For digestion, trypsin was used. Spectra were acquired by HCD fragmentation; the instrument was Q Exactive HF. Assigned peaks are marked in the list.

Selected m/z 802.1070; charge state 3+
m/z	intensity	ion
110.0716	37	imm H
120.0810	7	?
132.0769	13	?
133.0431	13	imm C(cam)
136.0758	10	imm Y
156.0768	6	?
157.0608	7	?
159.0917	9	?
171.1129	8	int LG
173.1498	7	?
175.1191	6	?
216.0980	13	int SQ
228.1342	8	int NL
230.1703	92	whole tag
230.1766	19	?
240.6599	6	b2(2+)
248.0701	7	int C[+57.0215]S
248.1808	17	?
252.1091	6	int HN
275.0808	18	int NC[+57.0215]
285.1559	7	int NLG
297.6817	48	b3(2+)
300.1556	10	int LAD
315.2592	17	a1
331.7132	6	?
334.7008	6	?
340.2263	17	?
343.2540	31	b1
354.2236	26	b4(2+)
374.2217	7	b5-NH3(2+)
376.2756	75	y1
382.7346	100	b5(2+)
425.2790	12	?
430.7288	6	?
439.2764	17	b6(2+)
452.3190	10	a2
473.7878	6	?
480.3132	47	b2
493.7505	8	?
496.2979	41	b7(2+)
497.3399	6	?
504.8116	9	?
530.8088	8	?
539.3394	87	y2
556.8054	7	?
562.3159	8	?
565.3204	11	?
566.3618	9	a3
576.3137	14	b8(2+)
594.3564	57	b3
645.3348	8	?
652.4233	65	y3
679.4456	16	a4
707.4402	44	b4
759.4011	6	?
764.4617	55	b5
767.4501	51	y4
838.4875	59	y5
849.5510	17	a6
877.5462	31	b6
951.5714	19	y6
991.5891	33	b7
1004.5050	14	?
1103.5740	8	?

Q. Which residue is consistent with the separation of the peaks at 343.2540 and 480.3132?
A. Measured gap 137.0592 versus residue mass 137.0589: a match to histidine (H).

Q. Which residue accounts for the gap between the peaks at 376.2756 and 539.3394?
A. A residue mass of 163.0633, that of tyrosine (Y), matches the observed gap of 163.0638.

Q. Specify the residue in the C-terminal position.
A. Lysine (K)

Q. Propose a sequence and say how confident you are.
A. [+229.1629]-IHNLGLNC[+57.0215]SSQLADLYK[+229.1629]
Assignment confidence: high
Other possibilities: none

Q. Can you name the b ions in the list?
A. b1, b2, b3, b4, b5, b6, b7 and b8.

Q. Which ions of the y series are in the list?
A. y1, y2, y3, y4, y5 and y6.